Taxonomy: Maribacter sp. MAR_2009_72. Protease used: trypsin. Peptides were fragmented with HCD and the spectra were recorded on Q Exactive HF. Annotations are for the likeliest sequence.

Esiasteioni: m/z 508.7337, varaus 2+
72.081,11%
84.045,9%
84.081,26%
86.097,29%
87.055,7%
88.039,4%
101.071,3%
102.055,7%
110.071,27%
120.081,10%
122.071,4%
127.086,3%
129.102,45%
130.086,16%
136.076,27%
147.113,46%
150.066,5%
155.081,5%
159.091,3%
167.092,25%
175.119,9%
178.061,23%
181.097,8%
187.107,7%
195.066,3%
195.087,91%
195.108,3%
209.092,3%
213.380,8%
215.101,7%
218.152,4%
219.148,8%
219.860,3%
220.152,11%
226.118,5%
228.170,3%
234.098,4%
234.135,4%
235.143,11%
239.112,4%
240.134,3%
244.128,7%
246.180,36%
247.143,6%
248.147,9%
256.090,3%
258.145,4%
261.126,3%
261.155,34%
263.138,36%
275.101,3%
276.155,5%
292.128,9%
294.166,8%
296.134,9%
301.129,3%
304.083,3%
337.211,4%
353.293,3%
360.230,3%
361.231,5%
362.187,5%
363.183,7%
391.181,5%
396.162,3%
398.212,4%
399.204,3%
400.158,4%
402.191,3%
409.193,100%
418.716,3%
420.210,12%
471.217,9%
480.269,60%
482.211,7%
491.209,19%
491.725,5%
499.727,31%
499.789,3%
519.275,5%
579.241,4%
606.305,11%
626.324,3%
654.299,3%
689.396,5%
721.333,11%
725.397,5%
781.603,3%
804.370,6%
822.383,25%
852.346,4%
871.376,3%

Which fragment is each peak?
y1 +K: 147.113
y2 +E: 276.155
y3 +S: 363.183
y4 +G: 420.210
y5 +V: 519.275
y6 +S: 606.305
y7 +D: 721.333
y8 +T: 822.383
b2 +GH: 195.087
b3 +T: 296.134
y1-H2O: 129.102
y1-NH3: 130.086
y2-H2O: 258.145
y4-H2O: 402.191
y8-H2O: 804.370
y9-H2O²⁺: 471.217
b9-H2O: 852.346
a2: 167.092
precursor-H2O²⁺: 499.727
SVG-H2O internal: 226.118
SVG internal: 244.128
V immonium: 72.081
E-H2O immonium: 84.045
K-NH3 immonium: 84.081
D immonium: 88.039
E immonium: 102.055
H immonium: 110.071

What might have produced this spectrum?
GHTDSVGSEK (secure, 99%)

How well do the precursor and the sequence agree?
The expected m/z is 508.7358, making the error -4.1 ppm.

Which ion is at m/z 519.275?
The ion at m/z 519.275 is y5, corresponding to the last 5 residues (VGSEK), charge 1+.